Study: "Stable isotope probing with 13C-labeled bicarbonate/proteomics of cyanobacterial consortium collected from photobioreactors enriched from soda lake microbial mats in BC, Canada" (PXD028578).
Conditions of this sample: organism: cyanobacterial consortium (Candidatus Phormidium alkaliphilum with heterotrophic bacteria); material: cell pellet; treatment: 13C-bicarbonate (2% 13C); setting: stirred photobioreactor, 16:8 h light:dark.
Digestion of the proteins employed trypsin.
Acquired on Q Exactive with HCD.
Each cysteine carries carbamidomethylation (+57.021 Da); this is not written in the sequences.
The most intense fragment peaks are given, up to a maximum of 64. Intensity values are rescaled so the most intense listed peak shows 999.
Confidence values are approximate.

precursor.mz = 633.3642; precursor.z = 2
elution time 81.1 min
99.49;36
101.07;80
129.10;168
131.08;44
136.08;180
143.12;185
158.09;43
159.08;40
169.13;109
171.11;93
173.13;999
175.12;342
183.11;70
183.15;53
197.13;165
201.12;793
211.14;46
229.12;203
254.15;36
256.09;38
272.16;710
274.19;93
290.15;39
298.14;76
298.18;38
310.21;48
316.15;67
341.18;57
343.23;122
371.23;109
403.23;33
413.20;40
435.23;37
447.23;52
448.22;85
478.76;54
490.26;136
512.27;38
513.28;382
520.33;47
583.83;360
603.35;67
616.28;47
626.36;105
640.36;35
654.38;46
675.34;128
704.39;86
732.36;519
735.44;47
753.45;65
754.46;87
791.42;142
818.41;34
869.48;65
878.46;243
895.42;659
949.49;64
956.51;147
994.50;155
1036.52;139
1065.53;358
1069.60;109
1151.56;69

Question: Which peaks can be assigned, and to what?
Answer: {"y5": 513.28, "y11²⁺": 583.83, "y1": 175.12, "b2": 197.13, "y9": 956.51, "a2": 169.13, "y10": 1069.60, "y6": 626.36, "y7": 754.46, "internal LSD-H2O": 298.14, "internal LSD": 316.15, "b7": 753.45, "y8": 869.48, "y9²⁺": 478.76, "b3": 310.21, "b7-H2O": 735.44, "internal PLSDKL": 654.38, "y1-NH3": 158.09, "internal PLSD": 413.20, "b5": 512.27, "internal PLS": 298.18, "b6": 640.36}

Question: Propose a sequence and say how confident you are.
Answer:
1. VPLSDKLPGSPR | 0.99
Apparently also in the isolation window: TVAVYGGQSIDR/2 at m/z 633.33, with b2 201.12, b3 272.16, y2 290.15, b4 371.23, y3 403.23, y4 490.26, y6 675.34, y7 732.36, y8 895.42, y9 994.50, y10 1065.53